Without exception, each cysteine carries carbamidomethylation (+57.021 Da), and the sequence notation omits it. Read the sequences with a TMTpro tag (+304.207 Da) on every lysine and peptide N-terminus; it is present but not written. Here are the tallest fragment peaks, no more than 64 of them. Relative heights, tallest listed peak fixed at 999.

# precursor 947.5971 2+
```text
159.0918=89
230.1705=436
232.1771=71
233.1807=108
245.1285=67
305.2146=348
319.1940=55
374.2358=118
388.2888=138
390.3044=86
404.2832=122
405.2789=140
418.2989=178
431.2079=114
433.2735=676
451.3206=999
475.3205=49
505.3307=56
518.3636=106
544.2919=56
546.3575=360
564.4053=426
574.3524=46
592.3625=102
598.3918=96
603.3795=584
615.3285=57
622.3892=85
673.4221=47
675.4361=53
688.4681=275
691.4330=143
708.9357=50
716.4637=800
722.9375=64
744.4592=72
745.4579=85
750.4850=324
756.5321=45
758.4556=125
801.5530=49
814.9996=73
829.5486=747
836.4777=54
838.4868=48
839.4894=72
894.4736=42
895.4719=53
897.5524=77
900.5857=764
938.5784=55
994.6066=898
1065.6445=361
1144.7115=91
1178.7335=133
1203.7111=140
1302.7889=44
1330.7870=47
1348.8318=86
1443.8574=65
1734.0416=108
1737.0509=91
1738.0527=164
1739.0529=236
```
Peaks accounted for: y_1 451.3206, y_5 994.6066, b_4 716.4637, b_6 900.5857, b_5 829.5486, b_1 433.2735, b_3 603.3795, y_2 564.4053, y_6 1065.6445, b_2 546.3575, cleaved tag 305.2146, y_3 750.4850, a_4 688.4681, a_1 405.2789, y_7 1178.7335, internal PFW 431.2079, a_2 518.3636, b_8 1144.7115, imm(W) 159.0918, y_9 1348.8318, y_4 897.5524, internal PF 245.1285, internal PFWL 544.2919, a_5 801.5530, b_9 1330.7870, a_9 1302.7889
Peptide call: QLGIIAPFWLK
Chance of being right: 99%
Runners-up: none close
Mods: only the fixed ones | Molecular formula: C81[13C]14H150N16[15N]4O19 | Bonds covered: 10 of 10 | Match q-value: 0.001 | Species: Homo sapiens

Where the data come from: Derived from Homo sapiens. For digestion, trypsin was used. Measured on Q Exactive HF (HCD).